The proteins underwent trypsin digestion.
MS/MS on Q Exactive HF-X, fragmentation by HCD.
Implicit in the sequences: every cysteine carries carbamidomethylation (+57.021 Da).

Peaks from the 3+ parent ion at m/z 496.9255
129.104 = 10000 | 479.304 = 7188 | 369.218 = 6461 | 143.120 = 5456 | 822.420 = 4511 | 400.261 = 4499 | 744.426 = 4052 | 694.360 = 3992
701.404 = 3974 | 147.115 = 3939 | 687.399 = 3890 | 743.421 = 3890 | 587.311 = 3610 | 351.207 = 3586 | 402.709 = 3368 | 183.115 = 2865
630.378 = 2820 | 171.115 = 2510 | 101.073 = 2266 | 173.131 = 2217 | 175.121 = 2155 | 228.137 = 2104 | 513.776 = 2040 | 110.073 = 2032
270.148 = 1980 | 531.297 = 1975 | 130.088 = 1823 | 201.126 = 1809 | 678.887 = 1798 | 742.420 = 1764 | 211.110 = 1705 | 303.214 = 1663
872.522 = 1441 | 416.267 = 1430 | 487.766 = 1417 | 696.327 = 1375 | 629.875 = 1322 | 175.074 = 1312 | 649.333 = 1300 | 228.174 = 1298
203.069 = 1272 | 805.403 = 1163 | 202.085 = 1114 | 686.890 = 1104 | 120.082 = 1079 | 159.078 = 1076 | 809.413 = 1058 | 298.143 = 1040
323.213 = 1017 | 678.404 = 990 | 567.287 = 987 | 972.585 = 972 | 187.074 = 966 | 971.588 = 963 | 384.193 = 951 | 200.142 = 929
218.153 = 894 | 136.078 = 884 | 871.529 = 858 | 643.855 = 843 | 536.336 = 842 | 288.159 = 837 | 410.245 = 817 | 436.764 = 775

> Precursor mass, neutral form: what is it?
In daltons, 1487.755, from (m/z − 1.00728) × 3.

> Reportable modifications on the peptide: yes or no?
Nope.

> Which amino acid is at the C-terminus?
Arginine, written R.

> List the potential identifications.
DSLFSTHPATEKR
Probability correct: 0.99

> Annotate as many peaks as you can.
y1+ = 175.121; y6+ = 701.404; y6++ = 351.207; y9++ = 513.776; y10++ = 587.311; y11++ = 643.855; b2+ = 203.069; b3-H2O+ = 298.143; a2+ = 175.074; a3+ = 288.159; H immonium = 110.073; F immonium = 120.082

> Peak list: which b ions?
b2.